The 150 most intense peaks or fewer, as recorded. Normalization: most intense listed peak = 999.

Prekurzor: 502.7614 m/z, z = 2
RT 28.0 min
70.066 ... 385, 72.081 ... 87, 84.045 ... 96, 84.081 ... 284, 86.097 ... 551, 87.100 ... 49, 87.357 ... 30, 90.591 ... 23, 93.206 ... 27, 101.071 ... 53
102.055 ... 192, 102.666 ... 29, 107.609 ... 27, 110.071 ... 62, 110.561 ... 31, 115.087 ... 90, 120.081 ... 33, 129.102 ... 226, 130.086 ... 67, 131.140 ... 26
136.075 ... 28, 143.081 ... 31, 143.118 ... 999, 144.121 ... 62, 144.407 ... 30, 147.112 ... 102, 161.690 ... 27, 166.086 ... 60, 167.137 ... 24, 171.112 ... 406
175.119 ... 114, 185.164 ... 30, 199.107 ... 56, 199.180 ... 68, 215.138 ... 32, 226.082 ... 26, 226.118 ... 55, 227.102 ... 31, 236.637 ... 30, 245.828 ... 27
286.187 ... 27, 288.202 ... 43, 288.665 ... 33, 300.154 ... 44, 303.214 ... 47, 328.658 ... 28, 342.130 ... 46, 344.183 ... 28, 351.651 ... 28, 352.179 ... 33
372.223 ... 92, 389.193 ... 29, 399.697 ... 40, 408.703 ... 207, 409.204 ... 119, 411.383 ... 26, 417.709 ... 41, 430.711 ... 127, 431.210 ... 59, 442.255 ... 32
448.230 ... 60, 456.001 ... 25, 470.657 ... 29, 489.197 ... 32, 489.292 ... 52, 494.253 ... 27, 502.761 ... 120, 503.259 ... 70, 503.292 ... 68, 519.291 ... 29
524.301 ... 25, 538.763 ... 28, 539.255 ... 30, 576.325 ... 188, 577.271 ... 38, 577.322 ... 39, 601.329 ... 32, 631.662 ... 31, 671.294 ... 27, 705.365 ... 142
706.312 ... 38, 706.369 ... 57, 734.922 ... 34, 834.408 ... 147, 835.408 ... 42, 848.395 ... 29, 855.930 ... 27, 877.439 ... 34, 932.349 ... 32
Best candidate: GLEESWRK
How sure: 0.99
Close rivals: none in contention
Mods: none
Chemical formula: C44H69N13O14
Calculated mass: 1003.5087 Da
Precursor error: -0.4 ppm
Bonds covered: 6 of 7
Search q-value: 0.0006
From protein: Alanine--glyoxylate aminotransferase (AGXT, A0A671UVS9)
Residues: 380-387
Observed mass: 1003.508 Da
Peak assignments:
ion	m/z
imm. E-18	84.045
imm. K-17	84.081
imm. L/I	86.097
imm. L/I isotope	87.100
imm. E	102.055
y1-18	129.102
y1-17	130.086
a2	143.118
a2 isotope	144.121
y1	147.112
b2	171.112
y2-17	286.187
y4(2+)	288.665
b3	300.154
y2	303.214
y5-18(2+)	344.183
y6-18(2+)	408.703
y6-18(2+) isotope	409.204
y6(2+)	417.709
y3	489.292
precursor(2+)	502.761
precursor(2+) isotope	503.259
y4	576.325
y5	705.365
y5 isotope	706.369
y6	834.408
y6 isotope	835.408

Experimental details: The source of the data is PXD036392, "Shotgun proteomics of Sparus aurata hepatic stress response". The sample was obtained from Sparus aurata. enzyme=trypsin. MS/MS acquired on Q Exactive.